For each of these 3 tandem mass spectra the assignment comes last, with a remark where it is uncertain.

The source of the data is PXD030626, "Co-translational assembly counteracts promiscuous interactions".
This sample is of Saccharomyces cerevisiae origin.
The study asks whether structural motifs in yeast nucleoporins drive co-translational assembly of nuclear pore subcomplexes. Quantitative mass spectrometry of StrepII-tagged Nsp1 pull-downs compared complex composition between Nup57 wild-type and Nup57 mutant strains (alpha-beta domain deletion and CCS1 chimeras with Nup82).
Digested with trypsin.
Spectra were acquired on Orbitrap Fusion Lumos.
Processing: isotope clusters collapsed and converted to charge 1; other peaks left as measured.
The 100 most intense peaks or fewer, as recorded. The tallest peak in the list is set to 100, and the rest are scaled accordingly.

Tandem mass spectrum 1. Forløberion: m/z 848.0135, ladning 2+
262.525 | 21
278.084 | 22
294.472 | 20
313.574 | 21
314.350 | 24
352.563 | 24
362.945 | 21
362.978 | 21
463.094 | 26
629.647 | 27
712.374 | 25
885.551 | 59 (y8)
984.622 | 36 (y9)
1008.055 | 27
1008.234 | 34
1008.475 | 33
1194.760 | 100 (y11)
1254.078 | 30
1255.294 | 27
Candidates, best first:
1. [Gln->pyro-Glu]-QLIYPLVQVTLGVIR | 0.60

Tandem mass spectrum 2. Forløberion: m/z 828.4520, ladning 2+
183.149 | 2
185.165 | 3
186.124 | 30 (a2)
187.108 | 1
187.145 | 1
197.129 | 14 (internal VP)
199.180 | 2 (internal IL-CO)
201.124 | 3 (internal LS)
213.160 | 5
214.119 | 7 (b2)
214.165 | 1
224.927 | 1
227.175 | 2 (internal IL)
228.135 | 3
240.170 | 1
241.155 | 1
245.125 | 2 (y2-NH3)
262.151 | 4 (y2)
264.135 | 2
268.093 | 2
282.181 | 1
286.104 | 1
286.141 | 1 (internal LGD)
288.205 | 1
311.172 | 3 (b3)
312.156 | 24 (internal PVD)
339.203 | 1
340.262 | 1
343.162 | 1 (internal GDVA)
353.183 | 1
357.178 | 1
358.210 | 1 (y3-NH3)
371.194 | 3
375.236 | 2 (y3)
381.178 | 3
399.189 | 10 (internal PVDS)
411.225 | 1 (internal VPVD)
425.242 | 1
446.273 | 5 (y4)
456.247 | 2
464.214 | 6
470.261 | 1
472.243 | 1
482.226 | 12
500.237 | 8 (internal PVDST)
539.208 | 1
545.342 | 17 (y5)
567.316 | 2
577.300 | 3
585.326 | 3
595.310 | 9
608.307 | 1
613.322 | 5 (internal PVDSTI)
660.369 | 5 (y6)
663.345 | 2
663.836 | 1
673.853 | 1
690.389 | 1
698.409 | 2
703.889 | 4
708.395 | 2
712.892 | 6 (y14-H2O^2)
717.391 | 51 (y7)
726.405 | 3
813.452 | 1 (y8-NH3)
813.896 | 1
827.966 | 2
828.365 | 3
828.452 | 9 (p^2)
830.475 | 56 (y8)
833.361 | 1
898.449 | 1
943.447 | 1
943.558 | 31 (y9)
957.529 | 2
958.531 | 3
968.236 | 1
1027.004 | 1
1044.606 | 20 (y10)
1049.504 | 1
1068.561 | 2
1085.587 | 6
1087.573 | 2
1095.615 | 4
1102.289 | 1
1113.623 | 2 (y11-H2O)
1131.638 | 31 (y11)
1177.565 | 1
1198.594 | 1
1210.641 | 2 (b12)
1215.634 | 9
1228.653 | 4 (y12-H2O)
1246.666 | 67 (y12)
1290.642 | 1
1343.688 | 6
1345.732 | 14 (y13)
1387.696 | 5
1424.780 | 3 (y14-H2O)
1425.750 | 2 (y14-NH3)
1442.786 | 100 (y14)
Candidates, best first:
1. NVPVDSTILGDVALSR | 0.99

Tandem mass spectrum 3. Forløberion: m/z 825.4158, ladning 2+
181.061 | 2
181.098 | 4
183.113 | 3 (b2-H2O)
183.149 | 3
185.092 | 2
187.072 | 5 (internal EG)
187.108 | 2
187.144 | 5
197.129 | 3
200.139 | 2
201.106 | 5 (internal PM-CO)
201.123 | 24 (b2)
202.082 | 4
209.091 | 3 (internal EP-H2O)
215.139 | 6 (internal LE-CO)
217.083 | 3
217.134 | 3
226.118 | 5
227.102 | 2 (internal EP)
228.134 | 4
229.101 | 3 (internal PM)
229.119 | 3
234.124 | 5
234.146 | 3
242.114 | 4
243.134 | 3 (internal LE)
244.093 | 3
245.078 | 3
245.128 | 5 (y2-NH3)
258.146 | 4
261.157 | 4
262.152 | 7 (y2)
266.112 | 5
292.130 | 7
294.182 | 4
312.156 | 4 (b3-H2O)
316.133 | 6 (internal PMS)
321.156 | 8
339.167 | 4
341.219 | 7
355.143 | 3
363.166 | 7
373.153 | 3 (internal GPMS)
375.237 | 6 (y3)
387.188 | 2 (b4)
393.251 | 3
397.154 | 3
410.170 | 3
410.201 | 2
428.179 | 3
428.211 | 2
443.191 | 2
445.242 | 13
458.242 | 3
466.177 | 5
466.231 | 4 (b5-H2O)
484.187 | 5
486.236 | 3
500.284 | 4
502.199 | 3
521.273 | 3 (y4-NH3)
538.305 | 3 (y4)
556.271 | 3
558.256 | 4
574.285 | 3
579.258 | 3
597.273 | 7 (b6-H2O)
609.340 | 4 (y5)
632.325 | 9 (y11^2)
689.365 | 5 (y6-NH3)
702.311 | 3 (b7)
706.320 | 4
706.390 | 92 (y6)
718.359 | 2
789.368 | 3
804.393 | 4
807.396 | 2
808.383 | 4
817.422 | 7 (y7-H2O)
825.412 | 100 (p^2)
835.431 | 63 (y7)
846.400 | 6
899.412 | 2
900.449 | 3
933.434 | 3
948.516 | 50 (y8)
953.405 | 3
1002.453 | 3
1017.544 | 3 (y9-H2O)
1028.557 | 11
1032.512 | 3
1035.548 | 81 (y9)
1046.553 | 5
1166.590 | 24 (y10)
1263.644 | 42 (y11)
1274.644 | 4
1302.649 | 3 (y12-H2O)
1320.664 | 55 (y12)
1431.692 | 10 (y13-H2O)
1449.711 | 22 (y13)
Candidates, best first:
1. SLEGPMSIEPAYISR | 0.99